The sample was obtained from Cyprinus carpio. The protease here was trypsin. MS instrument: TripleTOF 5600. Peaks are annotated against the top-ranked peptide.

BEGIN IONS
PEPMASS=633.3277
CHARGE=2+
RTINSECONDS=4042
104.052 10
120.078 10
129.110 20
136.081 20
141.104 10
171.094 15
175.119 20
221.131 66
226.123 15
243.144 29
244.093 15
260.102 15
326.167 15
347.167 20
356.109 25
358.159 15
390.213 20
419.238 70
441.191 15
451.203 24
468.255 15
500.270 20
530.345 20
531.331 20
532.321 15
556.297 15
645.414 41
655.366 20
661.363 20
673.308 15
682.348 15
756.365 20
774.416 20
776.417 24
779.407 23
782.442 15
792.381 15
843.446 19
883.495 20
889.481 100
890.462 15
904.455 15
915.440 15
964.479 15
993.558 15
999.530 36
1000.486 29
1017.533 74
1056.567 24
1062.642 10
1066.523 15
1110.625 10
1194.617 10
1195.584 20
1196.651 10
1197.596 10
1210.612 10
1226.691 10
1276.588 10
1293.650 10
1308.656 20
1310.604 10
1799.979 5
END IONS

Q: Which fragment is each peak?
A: [(104.052, "Imm-M"), (120.078, "Imm-F"), (175.119, "y1"), (221.131, "a2"), (358.159, "internal DEL"), (419.238, "y3"), (500.270, "y8-18^2"), (532.321, "y4"), (645.414, "y5"), (889.481, "y7"), (999.530, "y8-18"), (1017.533, "y8")]

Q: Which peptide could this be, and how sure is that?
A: {"TFQDELIMLR": "secure, 99%"}

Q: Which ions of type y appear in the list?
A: y1, y3, y4, y5, y7 and y8.

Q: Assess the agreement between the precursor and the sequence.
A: The theoretical value, m/z 633.3316, yields a relative error of -6.1 ppm.

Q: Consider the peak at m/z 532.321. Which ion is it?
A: That's y4 at m/z 532.321, in other words the last 4 residues (IMLR), charge 1+.

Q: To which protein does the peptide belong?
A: Periplakin (A0A8C1TQK6), residues 1173 to 1182; it is shared, with other genes numbering 14.